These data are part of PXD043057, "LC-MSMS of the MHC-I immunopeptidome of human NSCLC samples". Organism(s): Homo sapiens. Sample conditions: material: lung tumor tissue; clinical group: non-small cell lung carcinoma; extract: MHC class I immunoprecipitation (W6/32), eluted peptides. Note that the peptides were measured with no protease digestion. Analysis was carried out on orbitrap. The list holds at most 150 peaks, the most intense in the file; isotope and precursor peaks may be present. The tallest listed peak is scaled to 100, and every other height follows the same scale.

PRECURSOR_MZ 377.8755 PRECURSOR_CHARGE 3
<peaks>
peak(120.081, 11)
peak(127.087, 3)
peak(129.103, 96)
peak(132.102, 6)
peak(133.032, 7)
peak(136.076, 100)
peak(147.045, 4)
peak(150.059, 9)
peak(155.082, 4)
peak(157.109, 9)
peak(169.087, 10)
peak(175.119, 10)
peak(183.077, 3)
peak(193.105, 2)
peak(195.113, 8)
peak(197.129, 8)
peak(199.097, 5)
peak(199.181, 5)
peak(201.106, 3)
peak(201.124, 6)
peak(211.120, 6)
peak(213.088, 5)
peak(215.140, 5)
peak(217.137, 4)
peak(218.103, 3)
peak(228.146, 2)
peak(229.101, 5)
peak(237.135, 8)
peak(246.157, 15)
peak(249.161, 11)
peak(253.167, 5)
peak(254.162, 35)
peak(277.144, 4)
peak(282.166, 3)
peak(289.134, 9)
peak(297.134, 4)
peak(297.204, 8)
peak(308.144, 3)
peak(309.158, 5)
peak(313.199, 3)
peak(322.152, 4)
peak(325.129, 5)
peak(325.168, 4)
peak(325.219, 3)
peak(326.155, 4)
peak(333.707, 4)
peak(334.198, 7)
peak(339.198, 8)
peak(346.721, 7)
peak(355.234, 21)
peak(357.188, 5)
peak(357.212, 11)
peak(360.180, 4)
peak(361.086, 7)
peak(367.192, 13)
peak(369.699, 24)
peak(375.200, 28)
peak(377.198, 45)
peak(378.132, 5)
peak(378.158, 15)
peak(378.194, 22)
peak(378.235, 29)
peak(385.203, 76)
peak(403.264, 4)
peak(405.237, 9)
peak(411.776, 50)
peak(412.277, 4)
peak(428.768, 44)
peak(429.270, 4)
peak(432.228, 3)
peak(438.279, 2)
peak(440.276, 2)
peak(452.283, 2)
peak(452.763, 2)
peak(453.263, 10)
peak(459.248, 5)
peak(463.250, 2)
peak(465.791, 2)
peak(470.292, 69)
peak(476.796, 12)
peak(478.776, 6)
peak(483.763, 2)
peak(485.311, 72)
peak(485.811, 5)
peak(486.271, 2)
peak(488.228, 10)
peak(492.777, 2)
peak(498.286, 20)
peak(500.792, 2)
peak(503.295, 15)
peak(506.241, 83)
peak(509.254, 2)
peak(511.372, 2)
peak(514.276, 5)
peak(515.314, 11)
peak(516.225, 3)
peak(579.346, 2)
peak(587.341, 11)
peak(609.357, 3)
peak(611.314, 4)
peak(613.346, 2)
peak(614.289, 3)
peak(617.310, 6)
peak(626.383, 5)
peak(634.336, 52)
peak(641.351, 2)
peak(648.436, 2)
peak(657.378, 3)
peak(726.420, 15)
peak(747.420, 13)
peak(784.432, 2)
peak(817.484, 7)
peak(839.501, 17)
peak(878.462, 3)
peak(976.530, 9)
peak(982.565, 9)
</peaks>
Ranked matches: {"RPMIKEARM": 0.99}
Bonds covered: 5 of 8 | Protein's organism: Homo sapiens | Observed mass: 1130.605 Da | Order not shown by the fragments: R1-P2, E6-R8
Labelled peaks: 150.059 = y1; 193.105 = b3^2; 237.135 = b2-NH3; 254.162 = b2; 289.134 = y2-NH3; 309.158 = y5-NH3^2; 357.188 = int. EAR; 357.212 = a3; 367.192 = b3-H2O; 369.699 = b6-NH3^2; 385.203 = b3; 470.292 = a4; 488.228 = y4-H2O; 498.286 = b4; 506.241 = y4; 609.357 = b5-NH3; 617.310 = y5-NH3; 626.383 = b5; 634.336 = y5; 747.420 = y6; 878.462 = y7; 982.565 = b8